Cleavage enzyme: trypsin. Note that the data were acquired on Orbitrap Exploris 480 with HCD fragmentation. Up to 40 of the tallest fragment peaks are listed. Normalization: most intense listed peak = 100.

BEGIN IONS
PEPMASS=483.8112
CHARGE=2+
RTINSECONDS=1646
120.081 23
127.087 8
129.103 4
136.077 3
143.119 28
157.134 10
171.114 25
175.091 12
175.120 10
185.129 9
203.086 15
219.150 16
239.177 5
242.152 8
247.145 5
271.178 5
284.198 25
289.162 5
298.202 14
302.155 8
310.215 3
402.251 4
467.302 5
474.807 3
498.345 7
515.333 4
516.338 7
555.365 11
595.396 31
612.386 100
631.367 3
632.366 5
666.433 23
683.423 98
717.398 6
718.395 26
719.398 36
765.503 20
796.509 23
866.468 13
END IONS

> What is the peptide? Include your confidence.
GLLAGAPVIR
Confidence: firm, 99%

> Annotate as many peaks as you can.
a2 143.12
internal LA-CO 157.13
b2 171.11
y1 175.12
internal LA 185.13
internal LAG 242.15
y2-NH3 271.18
b3 284.20
internal PVI 310.22
y4-NH3 467.30
parent-H2O^2+ 474.81
y5 555.37
y6 612.39
y7 683.42
y8 796.51